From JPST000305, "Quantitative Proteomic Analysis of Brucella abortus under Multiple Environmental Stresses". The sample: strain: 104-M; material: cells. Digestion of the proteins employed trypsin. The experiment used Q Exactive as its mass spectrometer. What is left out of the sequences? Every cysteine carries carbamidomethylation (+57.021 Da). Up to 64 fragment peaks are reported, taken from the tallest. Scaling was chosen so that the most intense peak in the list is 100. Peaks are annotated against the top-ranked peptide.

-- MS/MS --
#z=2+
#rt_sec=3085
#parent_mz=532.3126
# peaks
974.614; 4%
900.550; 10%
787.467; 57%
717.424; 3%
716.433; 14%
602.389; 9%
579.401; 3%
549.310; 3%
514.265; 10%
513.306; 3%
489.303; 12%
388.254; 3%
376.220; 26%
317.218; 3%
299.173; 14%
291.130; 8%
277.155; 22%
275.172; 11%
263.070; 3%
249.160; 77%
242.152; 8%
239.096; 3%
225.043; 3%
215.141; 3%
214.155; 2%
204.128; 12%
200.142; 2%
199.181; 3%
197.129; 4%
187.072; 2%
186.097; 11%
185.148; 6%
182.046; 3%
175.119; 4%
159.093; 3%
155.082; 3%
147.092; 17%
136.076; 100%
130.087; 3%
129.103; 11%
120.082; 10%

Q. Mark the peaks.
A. 275.172: y3 +AGK | 376.220: y4 +T | 489.303: y5 +L | 602.389: y6 +L | 716.433: y7 +N | 787.467: y8 +A | 900.550: y9 +L | 277.155: b2 +YL | 129.103: y1-H2O | 130.087: y1-NH3 | 249.160: a2 | 197.129: int. LT-H2O | 215.141: int. LT | 299.173: int. LAN | 136.076: immonium Y

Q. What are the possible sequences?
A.
* YLANLLTAGK, 99%